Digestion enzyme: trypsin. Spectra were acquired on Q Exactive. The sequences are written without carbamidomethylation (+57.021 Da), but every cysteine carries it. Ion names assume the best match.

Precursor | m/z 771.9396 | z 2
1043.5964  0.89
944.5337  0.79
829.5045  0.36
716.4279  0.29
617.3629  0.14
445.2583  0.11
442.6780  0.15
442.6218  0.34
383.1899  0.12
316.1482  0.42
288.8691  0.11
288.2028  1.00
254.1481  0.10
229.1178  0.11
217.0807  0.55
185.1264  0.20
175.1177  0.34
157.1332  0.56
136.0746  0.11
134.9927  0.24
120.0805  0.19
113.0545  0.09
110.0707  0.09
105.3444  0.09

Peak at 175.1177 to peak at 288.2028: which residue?
The step is 113.0851; leucine or isoleucine (L/I) has residue mass 113.0841 and matches it.

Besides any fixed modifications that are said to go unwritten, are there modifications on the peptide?
None.

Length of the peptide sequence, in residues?
14 residues long.

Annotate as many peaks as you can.
ion	m/z
y1+	175.12
y2+	288.20
y5+	617.36
y6+	716.43
y7+	829.50
y8+	944.53
y9+	1043.60
b2+	185.13
b3-H2O+	254.15
b4-H2O+	383.19
a2+	157.13
int SE	217.08
int EV	229.12
int SEV	316.15

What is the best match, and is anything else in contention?
1. ALSEVVDLVITDLR	very high, 99%

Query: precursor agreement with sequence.
theoretical_mz=771.9405; error=-1.2 ppm.

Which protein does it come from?
Transcriptional regulator (HMPREF9195_01957, A0AA87NPB9, Treponema medium), residues 42 to 55.